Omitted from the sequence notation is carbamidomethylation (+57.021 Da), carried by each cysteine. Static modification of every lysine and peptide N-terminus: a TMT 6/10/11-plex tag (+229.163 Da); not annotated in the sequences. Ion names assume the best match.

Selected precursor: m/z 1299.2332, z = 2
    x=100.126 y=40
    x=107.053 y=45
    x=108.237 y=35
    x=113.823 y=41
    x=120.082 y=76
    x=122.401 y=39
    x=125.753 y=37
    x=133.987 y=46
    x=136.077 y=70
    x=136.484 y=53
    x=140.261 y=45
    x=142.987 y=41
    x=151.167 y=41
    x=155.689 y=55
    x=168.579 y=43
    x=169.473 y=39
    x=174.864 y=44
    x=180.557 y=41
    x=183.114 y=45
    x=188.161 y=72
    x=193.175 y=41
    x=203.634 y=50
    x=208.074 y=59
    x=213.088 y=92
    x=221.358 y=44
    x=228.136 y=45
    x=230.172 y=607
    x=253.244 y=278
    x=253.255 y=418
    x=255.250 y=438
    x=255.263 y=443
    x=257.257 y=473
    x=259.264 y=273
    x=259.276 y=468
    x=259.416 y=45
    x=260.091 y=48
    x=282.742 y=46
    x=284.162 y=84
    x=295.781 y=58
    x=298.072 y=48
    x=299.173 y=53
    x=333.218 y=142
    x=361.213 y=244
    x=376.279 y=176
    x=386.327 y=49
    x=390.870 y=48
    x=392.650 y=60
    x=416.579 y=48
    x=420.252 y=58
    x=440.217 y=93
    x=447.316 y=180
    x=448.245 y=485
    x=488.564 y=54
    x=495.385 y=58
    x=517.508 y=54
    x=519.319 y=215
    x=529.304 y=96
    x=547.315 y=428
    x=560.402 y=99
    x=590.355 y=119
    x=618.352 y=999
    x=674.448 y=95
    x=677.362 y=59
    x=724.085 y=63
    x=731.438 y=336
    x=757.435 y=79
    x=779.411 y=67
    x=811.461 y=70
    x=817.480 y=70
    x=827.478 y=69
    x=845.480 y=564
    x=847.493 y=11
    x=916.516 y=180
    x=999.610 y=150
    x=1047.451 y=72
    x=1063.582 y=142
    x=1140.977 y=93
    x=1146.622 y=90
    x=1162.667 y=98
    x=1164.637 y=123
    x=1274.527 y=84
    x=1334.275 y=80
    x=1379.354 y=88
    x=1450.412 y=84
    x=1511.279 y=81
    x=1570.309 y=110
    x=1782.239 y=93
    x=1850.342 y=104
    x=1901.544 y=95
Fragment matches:
120.082: imm F
136.077: imm Y
213.088: internal PD
228.136: internal IN
230.172: cleaved tag
299.173: internal AIN
333.218: a(1)
361.213: b(1)
376.279: y(1)
420.252: a(2)
440.217: internal PDIN
447.316: y(2)
448.245: b(2)
519.319: a(3)
529.304: b(3)-18
547.315: b(3)
560.402: y(3)
590.355: a(4)
618.352: b(4)
674.448: y(4)
731.438: b(5)
817.480: a(6)
845.480: b(6)
916.516: b(7)
999.610: y(7)
1063.582: b(8)
1146.622: b(9)-18
1162.667: y(8)
1164.637: b(9)
Match: MSVAINAFTVTAYPDINIAK - 0.99
Calculated mass: 2596.4340 Da; Mass error: +6.9 ppm; Cleavages seen: 15 of 19; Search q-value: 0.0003; Source protein: Vitellogenin (MGAL_10B083961, A0A8B6F3S5); Organism: Mytilus galloprovincialis; Residues the ladder does not order: V10-A12, P14-I16

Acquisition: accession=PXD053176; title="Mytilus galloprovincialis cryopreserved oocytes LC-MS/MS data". Sampled organism(s): Mytilus galloprovincialis. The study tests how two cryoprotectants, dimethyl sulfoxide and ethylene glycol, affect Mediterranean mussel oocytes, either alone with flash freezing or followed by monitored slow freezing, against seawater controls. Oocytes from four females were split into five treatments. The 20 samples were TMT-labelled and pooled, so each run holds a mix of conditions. The sample: material: oocytes; multiplexed conditions: seawater control, DMSO 1.5 M, ethylene glycol 1.5 M, each cryoprotectant with flash freezing or monitored slow freezing; fraction: 8. The proteins underwent trypsin digestion. Tandem mass spectra were obtained on LTQ Orbitrap Elite.